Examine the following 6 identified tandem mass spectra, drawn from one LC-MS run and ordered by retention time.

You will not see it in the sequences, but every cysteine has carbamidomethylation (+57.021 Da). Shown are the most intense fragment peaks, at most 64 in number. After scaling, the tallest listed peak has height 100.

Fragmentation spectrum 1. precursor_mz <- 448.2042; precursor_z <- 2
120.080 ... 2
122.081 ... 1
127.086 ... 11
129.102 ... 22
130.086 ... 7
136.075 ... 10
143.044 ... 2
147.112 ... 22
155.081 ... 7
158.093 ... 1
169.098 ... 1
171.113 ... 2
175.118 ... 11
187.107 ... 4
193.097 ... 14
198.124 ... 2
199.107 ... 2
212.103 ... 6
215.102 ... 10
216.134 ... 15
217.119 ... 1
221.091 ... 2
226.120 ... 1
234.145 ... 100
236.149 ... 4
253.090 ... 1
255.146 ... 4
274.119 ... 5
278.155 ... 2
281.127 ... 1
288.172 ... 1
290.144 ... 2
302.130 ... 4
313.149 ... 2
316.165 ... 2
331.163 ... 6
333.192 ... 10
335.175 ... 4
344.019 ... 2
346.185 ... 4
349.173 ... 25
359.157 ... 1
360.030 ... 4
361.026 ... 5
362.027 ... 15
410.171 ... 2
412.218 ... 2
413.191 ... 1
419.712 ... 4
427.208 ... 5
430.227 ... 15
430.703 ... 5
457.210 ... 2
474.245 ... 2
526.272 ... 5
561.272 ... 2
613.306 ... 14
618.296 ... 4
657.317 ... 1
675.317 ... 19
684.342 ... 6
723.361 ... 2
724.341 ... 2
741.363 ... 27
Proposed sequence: GYGGSQGGGR [good, 90%]
Modifications: none
Molecular formula: C35H54N14O14
Cleavages seen: 6 of 9
Peak identities: 136.075 imm(Y); 158.093 y1-NH3; 175.118 y1; 193.097 a2; 221.091 b2; 346.185 y4; 457.210 y5-NH3; 474.245 y5; 561.272 y6; 618.296 y7; 657.317 y8-H2O; 675.317 y8

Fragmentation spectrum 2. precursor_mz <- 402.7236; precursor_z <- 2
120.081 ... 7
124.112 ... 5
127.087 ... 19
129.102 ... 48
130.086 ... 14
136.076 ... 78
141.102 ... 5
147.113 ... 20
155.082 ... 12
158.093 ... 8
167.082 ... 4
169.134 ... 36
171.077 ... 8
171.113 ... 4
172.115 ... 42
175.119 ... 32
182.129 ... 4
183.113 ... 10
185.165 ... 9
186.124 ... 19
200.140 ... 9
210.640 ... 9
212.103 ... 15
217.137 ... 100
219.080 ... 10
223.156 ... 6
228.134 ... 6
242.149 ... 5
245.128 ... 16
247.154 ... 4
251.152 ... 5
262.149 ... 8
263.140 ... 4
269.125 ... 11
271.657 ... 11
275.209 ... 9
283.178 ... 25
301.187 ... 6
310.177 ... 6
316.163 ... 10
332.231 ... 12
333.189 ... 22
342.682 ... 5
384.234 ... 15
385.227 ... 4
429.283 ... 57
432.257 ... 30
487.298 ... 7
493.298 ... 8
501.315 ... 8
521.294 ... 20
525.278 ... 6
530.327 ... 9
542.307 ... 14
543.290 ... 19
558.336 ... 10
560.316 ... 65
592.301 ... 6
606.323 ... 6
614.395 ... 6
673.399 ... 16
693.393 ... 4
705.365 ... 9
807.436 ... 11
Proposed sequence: MIQVASR [good, 90%] / MLQVASR [speculative, 10%]
The I/L forms fit the peaks equally well.
Modifications: none
Molecular formula: C33H61N11O10S
Cleavages seen: 6 of 6
Peak identities (best match): 158.093 y1-NH3; 175.119 y1; 217.137 a2; 245.128 b2; 262.149 y2; 271.657 y5-H2O^2+; 316.163 y3-NH3; 333.189 y3; 432.257 y4; 525.278 b5-H2O; 542.307 y5-H2O; 543.290 b5; 560.316 y5; 673.399 y6
Likely co-fragmented peptide: IMGPNYTPGKK [z=3] - 147.113 y1; 275.209 y2; 332.231 y3; 429.283 y4; 530.327 y5; 693.393 y6; 807.436 y7

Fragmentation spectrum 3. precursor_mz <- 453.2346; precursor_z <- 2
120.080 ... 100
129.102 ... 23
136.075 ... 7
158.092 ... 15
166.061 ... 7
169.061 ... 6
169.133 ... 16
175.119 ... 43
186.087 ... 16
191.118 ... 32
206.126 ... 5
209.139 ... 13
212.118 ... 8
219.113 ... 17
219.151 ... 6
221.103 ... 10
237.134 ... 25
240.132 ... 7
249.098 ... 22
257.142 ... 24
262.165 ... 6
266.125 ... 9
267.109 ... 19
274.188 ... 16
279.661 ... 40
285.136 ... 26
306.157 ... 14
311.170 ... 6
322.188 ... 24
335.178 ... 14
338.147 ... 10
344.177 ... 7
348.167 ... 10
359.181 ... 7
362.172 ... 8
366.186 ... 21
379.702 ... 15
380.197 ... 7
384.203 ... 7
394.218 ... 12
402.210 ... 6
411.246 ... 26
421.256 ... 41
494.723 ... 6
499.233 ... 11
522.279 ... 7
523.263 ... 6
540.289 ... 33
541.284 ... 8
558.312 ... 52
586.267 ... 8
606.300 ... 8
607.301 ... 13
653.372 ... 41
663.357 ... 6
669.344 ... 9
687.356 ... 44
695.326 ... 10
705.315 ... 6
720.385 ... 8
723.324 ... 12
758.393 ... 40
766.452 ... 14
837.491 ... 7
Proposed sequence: FAEHVFR [firm, 99%]
Modifications: none
Molecular formula: C43H60N12O10
Cleavages seen: 6 of 6
Peak identities: 120.080 imm(F); 158.092 y1-NH3; 175.119 y1; 191.118 a2; 209.139 int. HV-CO; 219.113 b2; 237.134 int. HV; 249.098 int. EH-H2O; 267.109 int. EH; 279.661 y4^2+; 322.188 y2; 335.178 y5-H2O^2+; 338.147 int. AEH; 379.702 y6^2+; 421.256 y3; 541.284 y4-NH3; 558.312 y4; 669.344 y5-H2O; 687.356 y5; 758.393 y6
Likely co-fragmented peptide: HFVDSHHQKPVNAIIEHVR [z=5] - 274.188 y2; 285.136 b2; 384.203 b3; 411.246 y3; 499.233 b4; 540.289 y4; 653.372 y5; 723.324 b6; 837.491 y7

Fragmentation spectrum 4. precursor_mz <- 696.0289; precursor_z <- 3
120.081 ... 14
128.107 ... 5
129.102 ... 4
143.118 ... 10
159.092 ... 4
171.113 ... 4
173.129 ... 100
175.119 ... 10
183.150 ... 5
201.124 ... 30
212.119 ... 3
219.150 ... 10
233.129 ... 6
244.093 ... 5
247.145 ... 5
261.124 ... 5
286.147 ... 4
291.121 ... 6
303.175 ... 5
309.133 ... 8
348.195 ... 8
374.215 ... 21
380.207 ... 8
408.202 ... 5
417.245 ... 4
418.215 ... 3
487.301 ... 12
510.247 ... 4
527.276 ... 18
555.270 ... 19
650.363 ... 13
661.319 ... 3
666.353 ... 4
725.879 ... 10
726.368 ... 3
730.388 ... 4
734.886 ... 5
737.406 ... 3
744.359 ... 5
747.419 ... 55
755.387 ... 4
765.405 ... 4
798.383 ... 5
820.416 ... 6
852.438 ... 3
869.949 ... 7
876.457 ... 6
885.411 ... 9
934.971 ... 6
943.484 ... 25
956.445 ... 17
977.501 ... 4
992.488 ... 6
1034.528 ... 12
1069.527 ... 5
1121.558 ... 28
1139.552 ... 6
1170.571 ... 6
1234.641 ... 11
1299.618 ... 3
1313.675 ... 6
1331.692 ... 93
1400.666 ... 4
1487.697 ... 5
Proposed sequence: TVFVGNHPISGTEPYIAQR [firm, 99%]
Modifications: none
Molecular formula: C94H144N26O28
Cleavages seen: 16 of 18
Taxon: Mus musculus
Peak identities: 120.081 imm(F); 173.129 a2; 175.119 y1; 201.124 b2; 219.150 int. VF-CO; 233.129 int. PY-CO; 247.145 int. VF; 261.124 int. PY; 286.147 y2-NH3; 303.175 y2; 309.133 int. GNH; 348.195 b3; 374.215 y3; 408.202 int. VGNH; 418.215 b8-NH3^2+; 487.301 y4; 650.363 y5; 666.353 y12^2+; 725.879 y13-H2O^2+; 726.368 y13-NH3^2+; 730.388 y6-NH3; 734.886 y13^2+; 747.419 y6; 755.387 b7; 820.416 y15^2+; 852.438 b8; 869.949 y16^2+; 876.457 y7; 934.971 y17-NH3^2+; 943.484 y17^2+; 977.501 y8; 1034.528 y9; 1121.558 y10; 1234.641 y11; 1313.675 y12-H2O; 1331.692 y12
Likely co-fragmented peptide: AVDQWSTETIASHEDIER [z=3] - 171.113 b2; 417.245 y3; 661.319 y5; 885.411 y7; 956.445 y8; 1069.527 y9; 1170.571 y10; 1299.618 y11; 1400.666 y12; 1487.697 y13

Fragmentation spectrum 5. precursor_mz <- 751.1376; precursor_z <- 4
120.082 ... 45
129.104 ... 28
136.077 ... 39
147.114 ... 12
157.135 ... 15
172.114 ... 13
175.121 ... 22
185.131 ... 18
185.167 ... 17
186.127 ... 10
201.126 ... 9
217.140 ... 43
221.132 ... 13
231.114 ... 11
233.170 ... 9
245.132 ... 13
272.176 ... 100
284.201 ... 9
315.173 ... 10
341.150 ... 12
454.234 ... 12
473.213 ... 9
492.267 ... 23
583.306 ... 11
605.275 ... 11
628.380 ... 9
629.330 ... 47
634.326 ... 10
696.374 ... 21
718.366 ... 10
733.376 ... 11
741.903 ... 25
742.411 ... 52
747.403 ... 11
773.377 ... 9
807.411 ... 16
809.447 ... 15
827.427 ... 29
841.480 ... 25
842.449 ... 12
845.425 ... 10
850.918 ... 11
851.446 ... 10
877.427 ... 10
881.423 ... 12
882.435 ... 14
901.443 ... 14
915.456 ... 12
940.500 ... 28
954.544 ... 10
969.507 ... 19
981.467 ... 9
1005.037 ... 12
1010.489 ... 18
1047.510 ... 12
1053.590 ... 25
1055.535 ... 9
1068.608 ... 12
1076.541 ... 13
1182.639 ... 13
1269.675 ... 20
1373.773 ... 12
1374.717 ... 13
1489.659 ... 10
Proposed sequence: MIGGKPQDIIFTSGGTESNNLVIHSMVR [firm, 99%]
Modifications: none
Molecular formula: C129H213N37O41S2
Cleavages seen: 16 of 27
Taxon: Mus musculus
Peak identities: 120.082 imm(F); 175.121 y1; 217.140 a2; 245.132 b2; 341.150 int. PQD; 454.234 int. PQDI; 492.267 y4; 583.306 y10-NH3^2+; 629.330 y5; 742.411 y6; 807.411 y15^2+; 827.427 b8; 841.480 y7; 850.918 y16^2+; 901.443 y17^2+; 940.500 b9; 954.544 y8; 1053.590 b10; 1068.608 y9; 1182.639 y10; 1269.675 y11

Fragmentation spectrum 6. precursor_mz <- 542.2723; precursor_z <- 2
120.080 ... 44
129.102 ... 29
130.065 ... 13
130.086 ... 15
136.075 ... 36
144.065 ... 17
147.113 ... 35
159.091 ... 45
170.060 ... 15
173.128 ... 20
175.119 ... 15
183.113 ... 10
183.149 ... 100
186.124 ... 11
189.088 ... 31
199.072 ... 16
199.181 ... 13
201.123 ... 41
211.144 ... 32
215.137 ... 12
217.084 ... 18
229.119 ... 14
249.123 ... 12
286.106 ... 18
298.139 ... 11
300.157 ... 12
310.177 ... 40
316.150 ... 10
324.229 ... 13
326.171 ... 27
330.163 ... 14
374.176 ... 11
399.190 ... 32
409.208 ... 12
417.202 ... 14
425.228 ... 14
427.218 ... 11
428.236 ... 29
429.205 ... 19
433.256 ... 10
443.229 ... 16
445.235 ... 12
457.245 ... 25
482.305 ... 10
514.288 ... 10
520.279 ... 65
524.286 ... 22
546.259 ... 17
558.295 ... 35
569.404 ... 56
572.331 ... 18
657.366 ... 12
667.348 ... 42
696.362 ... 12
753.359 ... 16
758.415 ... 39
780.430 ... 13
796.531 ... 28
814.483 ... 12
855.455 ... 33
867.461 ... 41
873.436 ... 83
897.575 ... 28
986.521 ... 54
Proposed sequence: DTSLFPFEK [firm, 99%]
Modifications: none
Molecular formula: C51H74N10O16
Cleavages seen: 5 of 8
Taxon: Mus musculus
Peak identities: 120.080 imm(F); 129.102 y1-H2O; 130.086 y1-NH3; 147.113 y1; 189.088 a2; 199.072 b2-H2O; 217.084 b2; 286.106 b3-H2O; 399.190 b4-H2O; 417.202 b4; 425.228 y7-H2O^2+; 520.279 y4; 546.259 b5-H2O; 667.348 y5; 780.430 y6; 867.461 y7

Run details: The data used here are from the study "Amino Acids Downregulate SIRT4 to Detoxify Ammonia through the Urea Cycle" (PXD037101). The sample was obtained from Mus musculus. Sample conditions: material: liver; extract: carbamyl-lysine peptide immunoenrichment. Digestion: trypsin. Run on Orbitrap Fusion Lumos, fragmented with HCD.